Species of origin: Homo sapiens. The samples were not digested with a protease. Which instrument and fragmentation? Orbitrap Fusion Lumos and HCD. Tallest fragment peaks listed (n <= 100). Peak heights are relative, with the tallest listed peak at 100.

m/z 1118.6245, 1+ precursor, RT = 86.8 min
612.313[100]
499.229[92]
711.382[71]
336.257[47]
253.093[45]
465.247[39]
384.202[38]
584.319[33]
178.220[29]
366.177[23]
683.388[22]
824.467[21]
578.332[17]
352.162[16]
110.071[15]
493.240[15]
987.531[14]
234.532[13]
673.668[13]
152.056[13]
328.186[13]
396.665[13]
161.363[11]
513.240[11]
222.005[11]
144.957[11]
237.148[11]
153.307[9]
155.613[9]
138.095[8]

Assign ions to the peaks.
384.202: b3, 499.229: b4, 612.313: b5, 711.382: b6, 824.467: b7, 987.531: b8, 584.319: a5, 683.388: a6, 253.093: internal HD, 328.186: internal DLV, 352.162: internal VHD, 366.177: internal HDL, 465.247: internal VHDL, 110.071: imm(H)

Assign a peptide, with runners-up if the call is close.
FVHDLVLYL
Chance of being right: 99%

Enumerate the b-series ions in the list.
b3, b4, b5, b6, b7 and b8.

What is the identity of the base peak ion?
The peak at m/z 612.313 belongs to b5, i.e. the first 5 residues (FVHDL), charge 1+.

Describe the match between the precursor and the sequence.
Expected m/z 1118.6245; deviation 0.0 ppm.